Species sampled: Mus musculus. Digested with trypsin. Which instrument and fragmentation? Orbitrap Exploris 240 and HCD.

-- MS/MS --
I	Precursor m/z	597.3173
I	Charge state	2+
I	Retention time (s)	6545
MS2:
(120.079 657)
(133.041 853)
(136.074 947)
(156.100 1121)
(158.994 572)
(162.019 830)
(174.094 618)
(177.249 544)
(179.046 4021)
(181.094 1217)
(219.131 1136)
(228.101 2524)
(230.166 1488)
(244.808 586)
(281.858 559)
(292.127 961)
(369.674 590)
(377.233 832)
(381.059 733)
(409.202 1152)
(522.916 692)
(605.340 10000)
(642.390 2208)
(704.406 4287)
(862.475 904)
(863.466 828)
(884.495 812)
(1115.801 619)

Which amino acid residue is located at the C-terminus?
C, that is, cysteine.

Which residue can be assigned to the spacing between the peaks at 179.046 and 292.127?
The interval measures 113.081 and matches leucine or isoleucine (L/I), residue mass 113.084.

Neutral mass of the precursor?
The expression (m/z − 1.00728) × 2 evaluates to 1192.620 Da.

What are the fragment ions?
- 179.046: y1 +C[+57.0215]
- 292.127: y2 +L
- 377.233: b1 +[+229.1629]-F
- 605.340: b3 +ID
- 704.406: b4 +V
- 884.495: b6-18
- 120.079: imm(F)
- 133.041: imm(C(cam))
- 230.166: tag ion

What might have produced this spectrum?
[+229.1629]-FIDVPTLC[+57.0215]
How sure: firm, 99%